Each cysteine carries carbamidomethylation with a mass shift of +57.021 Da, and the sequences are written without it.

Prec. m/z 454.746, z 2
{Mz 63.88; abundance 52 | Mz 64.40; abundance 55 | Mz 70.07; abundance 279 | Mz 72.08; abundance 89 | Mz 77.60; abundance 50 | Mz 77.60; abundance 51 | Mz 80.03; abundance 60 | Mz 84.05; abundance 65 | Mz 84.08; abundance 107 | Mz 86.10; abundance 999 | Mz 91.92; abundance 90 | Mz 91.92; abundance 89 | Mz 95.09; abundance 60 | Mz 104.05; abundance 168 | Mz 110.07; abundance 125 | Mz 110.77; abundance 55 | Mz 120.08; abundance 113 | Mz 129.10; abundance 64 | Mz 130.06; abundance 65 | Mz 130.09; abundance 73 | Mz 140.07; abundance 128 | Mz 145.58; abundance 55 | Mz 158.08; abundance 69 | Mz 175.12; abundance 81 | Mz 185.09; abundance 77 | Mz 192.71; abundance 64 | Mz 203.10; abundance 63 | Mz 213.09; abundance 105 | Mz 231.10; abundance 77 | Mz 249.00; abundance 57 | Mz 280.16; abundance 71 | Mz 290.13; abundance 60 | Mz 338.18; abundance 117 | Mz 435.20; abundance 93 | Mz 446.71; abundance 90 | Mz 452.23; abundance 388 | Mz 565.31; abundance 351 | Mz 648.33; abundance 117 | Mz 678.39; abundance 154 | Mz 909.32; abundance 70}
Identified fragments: {"y1": 175.12, "y2": 338.18, "y3": 452.23, "y4": 565.31, "y5": 678.39, "b2": 231.10, "y3-NH3": 435.20, "b2-H2O": 213.09, "a2": 203.10, "imm. E-H2O": 84.05, "imm. L/I": 86.10}
Assignment: TEIINYR (firm)
Modifications: none
Matched intensity: 50%
Cleavages seen: 5 of 6
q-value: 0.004
Protein match: Gephyrin (GPHN, Q9NQX3)
Residues: 342-348
Neutral mass: 907.477 Da
Stretches of unproven order: T1-E2

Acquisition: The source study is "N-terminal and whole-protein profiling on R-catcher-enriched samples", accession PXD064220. Species of origin: Homo sapiens. Recorded for this sample: material: cell line lysate, R-catcher-enriched proteins; treatment: R-catcher pull-down (N-terminal arginylation binder); extract: whole-protein tryptic digest, high-pH RPLC fractionated; fraction: high-pH fraction 09. Protease used: trypsin. Mass spectrometer: Q Exactive. Fragmentation method: HCD.